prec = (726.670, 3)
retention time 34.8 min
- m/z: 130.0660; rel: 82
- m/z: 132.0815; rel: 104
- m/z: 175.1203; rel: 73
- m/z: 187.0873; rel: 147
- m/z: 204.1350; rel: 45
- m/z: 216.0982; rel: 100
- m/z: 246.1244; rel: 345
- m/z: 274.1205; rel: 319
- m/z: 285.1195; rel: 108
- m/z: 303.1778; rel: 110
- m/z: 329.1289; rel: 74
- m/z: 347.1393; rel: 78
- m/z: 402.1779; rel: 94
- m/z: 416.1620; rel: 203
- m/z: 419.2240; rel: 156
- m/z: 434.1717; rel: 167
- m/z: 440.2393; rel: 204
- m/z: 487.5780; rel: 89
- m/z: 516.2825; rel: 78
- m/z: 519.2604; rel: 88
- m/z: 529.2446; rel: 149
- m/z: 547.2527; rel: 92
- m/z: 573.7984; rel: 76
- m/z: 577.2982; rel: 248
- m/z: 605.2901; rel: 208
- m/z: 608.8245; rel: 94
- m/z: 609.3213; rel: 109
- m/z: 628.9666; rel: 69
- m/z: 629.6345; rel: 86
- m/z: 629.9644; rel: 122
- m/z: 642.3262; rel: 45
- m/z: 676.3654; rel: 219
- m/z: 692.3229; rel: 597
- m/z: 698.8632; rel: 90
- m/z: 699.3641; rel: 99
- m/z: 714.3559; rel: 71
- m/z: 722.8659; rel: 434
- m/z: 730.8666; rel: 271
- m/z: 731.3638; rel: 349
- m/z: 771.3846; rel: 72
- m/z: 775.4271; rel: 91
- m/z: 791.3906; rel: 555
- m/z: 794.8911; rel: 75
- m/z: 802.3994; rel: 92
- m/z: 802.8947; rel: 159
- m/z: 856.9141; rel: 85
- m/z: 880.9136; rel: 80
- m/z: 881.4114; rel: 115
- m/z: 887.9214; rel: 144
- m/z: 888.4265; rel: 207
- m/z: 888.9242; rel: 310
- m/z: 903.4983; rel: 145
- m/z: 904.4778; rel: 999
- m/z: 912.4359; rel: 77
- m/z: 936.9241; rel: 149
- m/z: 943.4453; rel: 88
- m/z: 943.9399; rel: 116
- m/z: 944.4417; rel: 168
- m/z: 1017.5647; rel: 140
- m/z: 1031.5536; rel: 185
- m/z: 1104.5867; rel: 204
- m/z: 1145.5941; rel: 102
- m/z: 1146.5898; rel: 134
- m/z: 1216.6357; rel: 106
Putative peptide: SWQGDGSPM[+15.9949]ANGAGAVVHHQR
How sure: high
Next best: nothing close
Modifications: oxidation on M9 | Elemental formula: C90H136N32O30S | Explained intensity: 40% | Protein's organism: Homo sapiens | Precursor neutral mass: 2176.988 Da | Order not shown by the fragments: S1-W2, G4-D5, G6-S7, P8-M9, G12-A13, G14-A15
Identified fragments: y1 = 175.12, a2 = 246.12, b2 = 274.12, y2 = 303.18, b3 = 402.18, y3 = 440.24, y10^2 = 516.28, y4 = 577.30, y12^2 = 608.82, y12^2 isotope = 609.32, y5 = 676.37, y14-CH4SO^2 = 698.86, y14-CH4SO^2 isotope = 699.36, y14^2 = 730.87, y14^2 isotope = 731.36, y6 = 775.43, y16^2 = 802.89, y18-CH4SO^2 = 856.91, y18^2 = 888.92, y8 = 903.50, y19-H2O^2 = 943.94, y19-NH3^2 = 944.44, y10 = 1031.55, y11 = 1145.59, y11 isotope = 1146.59, y12 = 1216.64

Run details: Derived from Homo sapiens. Peptides were generated by digestion with trypsin. Fragmented using HCD.